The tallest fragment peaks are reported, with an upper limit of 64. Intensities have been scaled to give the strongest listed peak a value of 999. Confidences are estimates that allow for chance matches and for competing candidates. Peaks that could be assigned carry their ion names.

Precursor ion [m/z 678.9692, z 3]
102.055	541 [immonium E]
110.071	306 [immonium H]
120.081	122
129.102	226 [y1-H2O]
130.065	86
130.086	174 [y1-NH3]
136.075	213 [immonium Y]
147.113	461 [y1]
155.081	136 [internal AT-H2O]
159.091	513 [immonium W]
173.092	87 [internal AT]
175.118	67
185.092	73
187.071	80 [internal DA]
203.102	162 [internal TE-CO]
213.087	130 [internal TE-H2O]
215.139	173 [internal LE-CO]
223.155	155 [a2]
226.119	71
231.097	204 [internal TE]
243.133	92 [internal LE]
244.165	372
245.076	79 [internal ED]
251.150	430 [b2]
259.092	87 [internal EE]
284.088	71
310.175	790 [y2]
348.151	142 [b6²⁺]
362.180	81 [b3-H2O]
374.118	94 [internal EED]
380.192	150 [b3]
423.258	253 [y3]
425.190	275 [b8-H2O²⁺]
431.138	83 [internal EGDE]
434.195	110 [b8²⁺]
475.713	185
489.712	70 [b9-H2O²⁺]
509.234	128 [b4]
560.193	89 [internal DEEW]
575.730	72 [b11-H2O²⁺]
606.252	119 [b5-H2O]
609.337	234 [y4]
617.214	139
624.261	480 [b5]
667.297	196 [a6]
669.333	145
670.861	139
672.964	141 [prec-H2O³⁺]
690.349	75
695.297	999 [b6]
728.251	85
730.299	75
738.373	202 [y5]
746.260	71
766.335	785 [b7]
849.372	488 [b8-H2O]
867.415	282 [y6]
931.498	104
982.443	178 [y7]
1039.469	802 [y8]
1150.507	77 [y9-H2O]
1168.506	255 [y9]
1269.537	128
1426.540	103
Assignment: HLEEDAATEGDEEWIYK
ID confidence: firm, 99%
Share of listed intensity explained: 85%
Cleavages seen: 15 of 16
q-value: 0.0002
Species: Marchantia polymorpha
Measured neutral mass: 2033.886 Da
Residues whose order the peaks leave open: H1-L2

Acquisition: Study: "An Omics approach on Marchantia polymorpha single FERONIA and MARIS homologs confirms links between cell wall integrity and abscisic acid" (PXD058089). The sample was taken from Marchantia polymorpha. Proteins were digested with trypsin. MS2 spectra: HCD, acquired on Q Exactive Plus.